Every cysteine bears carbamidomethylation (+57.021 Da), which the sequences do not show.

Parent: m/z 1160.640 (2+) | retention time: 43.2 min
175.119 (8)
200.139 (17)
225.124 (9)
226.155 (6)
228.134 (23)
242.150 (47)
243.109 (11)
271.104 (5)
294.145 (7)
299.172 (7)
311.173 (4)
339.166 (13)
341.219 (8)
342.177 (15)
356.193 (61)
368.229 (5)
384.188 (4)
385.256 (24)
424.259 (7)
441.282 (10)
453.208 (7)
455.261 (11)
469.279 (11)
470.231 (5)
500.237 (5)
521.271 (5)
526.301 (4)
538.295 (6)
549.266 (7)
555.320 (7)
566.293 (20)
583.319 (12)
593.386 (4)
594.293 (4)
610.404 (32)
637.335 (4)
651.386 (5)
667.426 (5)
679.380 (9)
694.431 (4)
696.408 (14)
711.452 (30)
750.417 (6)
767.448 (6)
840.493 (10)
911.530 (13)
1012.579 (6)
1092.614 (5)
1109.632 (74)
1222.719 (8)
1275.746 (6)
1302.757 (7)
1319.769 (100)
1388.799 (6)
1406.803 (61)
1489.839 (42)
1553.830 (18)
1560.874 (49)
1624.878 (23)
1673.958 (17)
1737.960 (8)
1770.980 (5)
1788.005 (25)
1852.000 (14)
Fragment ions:
- y1 +R, 175.119
- y3 +PL, 385.256
- y5 +PK, 610.404
- y6 +T, 711.452
- y7 +E, 840.493
- y8 +A, 911.530
- y9 +T, 1012.579
- y10 +P, 1109.632
- y10^2+, 555.320
- y11 +L, 1222.719
- y12 +P, 1319.769
- y13 +S, 1406.803
- y14 +M[Oxidation], 1553.830
- y15 +A, 1624.878
- y16 +L, 1737.960
- y17 +N, 1852.000
- b2 +LQ, 242.150
- b3 +N, 356.193
- b4 +I, 469.279
- b5 +N, 583.319
- b6 +L, 696.408
- b7 +A, 767.448
- y3-17, 368.229
- y6-17, 694.431
- y10-17, 1092.614
- y12-18^2+, 651.386
- y13-18, 1388.799
- y14-64, 1489.839
- y15-64, 1560.874
- y16-64, 1673.958
- y17-64, 1788.005
- b2-17, 225.124
- b3-17, 339.166
- b5-17, 566.293
- b6-17, 679.380
- b7-17, 750.417
- a4, 441.282
- internal NI-28, 200.139
- internal PK, 226.155
- internal NI, 228.134
- internal QN, 243.109
- internal NLA, 299.172
- internal INL, 341.219
- internal NIN, 342.177
- internal TPKP, 424.259
- internal NINL, 455.261
- internal PTAET, 500.237
Assignment: LQNINLAM[Oxidation]SPLPTAETPKPLR (very strong)
Modified residues: oxidation on M8
Share of listed intensity explained: 91%
Bonds covered: 17 of 20
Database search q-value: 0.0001
Measured neutral mass: 2319.265 Da
Residues the ladder does not order: L1-Q2, P17-K18, P19-L20

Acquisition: The sample derives from Homo sapiens. Experimental condition: material: in vitro kinase reaction (recombinant GST-HIF1a); treatment: kinase: PLK1 K82R (kinase-dead control). Protease used: trypsin. Acquired on Q Exactive with HCD.